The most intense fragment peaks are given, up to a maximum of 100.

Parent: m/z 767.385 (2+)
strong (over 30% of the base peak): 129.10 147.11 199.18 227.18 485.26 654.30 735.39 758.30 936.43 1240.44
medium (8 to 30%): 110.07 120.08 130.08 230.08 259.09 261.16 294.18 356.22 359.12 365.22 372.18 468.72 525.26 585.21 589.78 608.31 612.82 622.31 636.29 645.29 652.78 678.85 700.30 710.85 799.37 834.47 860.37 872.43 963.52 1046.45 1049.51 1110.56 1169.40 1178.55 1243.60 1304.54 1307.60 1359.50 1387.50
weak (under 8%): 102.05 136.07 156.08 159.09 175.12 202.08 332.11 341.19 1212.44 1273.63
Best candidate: LLEEIHVEM[+15.9949]YNK
Probability: 0.99
Calculated mass: 1532.7545 Da
Share of listed intensity explained: 69%
Protein match: proline--tRNA ligase (HPBE_LOCUS5599, A0A3P7XHK6)
Residues: 452-463
Taxon: Heligmosomoides polygyrus
Neutral mass: 1532.755 Da
Interpreted peaks:
- precursor-CH4SO(2+), 735.39
- y7, 936.43
- a2, 199.18
- b2, 227.18
- b4, 485.26
- y1-H2O, 129.10
- y1, 147.11
- y10(2+), 654.30
- y11(2+), 710.85
- y10, 1307.60
- y6, 799.37
- y5, 700.30
- b3, 356.22
- y7-CH4SO, 872.43
- imm. H, 110.07
- y2, 261.16
- y8, 1049.51
- y10-CH4SO(2+), 622.31
- y9, 1178.55
- internal EE, 259.09
- b7, 834.47
- y10-H2O(2+), 645.29
- internal LEE, 372.18
- y10-CH4SO, 1243.60
- y11-CH4SO(2+), 678.85
- b9, 1110.56
- y8(2+), 525.26
- y7(2+), 468.72
- b8, 963.52
- y9(2+), 589.78
- b10, 1273.63
- imm. Y, 136.07
- imm. E, 102.05

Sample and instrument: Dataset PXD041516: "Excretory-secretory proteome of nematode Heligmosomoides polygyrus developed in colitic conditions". The biological source of the sample is Heligmosomoides polygyrus bakeri. Experimental condition: material: excretory-secretory products; time: L4 stage (6 days post infection). Protease used: trypsin. MS instrument: LTQ Orbitrap Elite.